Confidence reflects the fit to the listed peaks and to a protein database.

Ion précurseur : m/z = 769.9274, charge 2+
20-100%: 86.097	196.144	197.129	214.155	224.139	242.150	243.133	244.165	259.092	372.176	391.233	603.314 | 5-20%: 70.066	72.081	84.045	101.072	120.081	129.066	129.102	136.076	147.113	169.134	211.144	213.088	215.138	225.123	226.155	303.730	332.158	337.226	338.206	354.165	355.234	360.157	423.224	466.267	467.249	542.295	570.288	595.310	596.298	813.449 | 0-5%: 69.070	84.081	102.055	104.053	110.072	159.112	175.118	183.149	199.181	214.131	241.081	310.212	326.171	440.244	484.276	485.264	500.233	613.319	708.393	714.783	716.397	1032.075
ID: QIIEELPLPDFPK 99%
Elemental formula: C73H115N15O21
Calculated monoisotopic mass: 1537.8392 Da
Explained intensity: 81%
Bonds covered: 10 of 12
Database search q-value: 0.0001
Precursor neutral mass: 1537.840 Da
Ion assignments:
147.11 → y1
244.17 → y2
391.23 → y3
603.31 → y5
716.40 → y6
813.45 → y7
242.15 → b2
355.23 → b3
484.28 → b4
613.32 → b5
129.10 → y1-H2O
226.16 → y2-H2O
224.14 → b2-H2O
225.12 → b2-NH3
337.23 → b3-H2O
338.21 → b3-NH3
466.27 → b4-H2O
467.25 → b4-NH3
595.31 → b5-H2O
596.30 → b5-NH3
708.39 → b6-H2O
101.07 → a1
214.16 → a2
183.15 → int. LP-CO
211.14 → int. LP
213.09 → int. PD
215.14 → int. IE-CO
241.08 → int. EE-H2O
243.13 → int. IE
259.09 → int. EE
326.17 → int. LPD
354.17 → int. IEE-H2O
360.16 → int. PDF
372.18 → int. IEE
423.22 → int. PLPD
570.29 → int. PLPDF
70.07 → imm. P
84.05 → imm. E-H2O
84.08 → imm. K-NH3
86.10 → imm. L/I
102.06 → imm. E
120.08 → imm. F

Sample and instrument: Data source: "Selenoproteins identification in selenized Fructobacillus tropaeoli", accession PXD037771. The sample derives from Fructobacillus tropaeoli. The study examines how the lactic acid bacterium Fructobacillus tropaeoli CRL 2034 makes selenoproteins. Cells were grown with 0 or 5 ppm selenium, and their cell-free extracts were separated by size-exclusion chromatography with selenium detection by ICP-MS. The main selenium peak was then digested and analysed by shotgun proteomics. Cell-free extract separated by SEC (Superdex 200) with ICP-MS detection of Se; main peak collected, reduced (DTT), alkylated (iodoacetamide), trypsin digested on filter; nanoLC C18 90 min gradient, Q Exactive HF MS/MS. Proteins were proteolysed with trypsin. Instrument used: Q Exactive HF. Fragmentation used: HCD.